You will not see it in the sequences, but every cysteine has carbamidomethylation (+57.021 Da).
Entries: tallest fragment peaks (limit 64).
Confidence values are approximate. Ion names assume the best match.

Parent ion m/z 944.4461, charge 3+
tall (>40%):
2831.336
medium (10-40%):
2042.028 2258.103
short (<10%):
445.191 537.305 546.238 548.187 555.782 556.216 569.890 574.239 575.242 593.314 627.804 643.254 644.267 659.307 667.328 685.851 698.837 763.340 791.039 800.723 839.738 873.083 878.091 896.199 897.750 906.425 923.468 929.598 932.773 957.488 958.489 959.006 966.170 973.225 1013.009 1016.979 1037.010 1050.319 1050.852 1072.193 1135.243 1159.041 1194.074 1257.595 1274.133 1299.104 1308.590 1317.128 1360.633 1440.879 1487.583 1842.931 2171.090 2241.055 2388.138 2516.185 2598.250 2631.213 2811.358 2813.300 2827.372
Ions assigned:
1842.931,y16+
957.488,y17++ +A
2042.028,y18+ +Q
2171.090,y19+ +E
2258.103,y20+ +S
1194.074,y21++ +E
2516.185,y22+ +E
2631.213,y23+ +D
445.191,b4+
574.239,b5+ +E
1013.009,y18-NH3++
643.254,b6-H2O+
2831.336,prec+
Proposed peptide: ISDEESEQATEMLVHNAQNLMQSVK [high]
Matched intensity: 53%; Cleavage: one end was not made by the enzyme; Order taken from the database: I1-S2, T10-K25

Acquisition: Sample from Homo sapiens. Digestion enzyme: trypsin. The data come from timsTOF Pro. Charge deconvolution was applied to those fragments whose charge was readable.